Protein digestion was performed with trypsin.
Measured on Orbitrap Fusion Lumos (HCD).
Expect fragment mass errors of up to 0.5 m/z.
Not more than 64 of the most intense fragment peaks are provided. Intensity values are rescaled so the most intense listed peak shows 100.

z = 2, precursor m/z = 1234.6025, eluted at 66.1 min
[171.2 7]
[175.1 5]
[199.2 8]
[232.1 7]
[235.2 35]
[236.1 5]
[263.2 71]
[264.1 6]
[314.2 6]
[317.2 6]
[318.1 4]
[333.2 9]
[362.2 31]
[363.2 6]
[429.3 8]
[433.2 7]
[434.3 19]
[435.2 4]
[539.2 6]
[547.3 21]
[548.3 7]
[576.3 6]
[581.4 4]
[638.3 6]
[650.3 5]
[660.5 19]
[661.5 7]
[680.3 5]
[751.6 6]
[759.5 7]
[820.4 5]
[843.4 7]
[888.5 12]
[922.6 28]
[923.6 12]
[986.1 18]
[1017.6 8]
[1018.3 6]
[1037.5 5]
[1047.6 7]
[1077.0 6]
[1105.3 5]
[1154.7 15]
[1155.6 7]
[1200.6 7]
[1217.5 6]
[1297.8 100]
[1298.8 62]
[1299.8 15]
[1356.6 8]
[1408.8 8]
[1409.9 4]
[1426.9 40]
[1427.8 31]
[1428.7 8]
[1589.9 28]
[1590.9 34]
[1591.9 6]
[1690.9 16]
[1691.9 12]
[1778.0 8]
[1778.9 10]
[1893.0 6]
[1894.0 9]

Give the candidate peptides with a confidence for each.
YVVVDDSTYEPYDYVILTTGR
Reliability: 99%

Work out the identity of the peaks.
175.1: y1, 232.1: y2, 235.2: a2, 263.2: b2, 333.2: y3, 362.2: b3, 363.2: b3 iso1, 433.2: a4, 434.3: y4, 435.2: y4 iso1, 547.3: y5, 548.3: y5 iso1, 576.3: b5, 660.5: y6, 661.5: y6 iso1, 759.5: y7, 922.6: y8, 923.6: y8 iso1, 1037.5: y9, 1200.6: y10, 1297.8: y11, 1298.8: y11 iso1, 1408.8: y12-H2O, 1409.9: y12-H2O iso1, 1426.9: y12, 1427.8: y12 iso1, 1589.9: y13, 1590.9: y13 iso1, 1690.9: y14, 1691.9: y14 iso1, 1778.0: y15, 1778.9: y15 iso1, 1893.0: y16, 1894.0: a16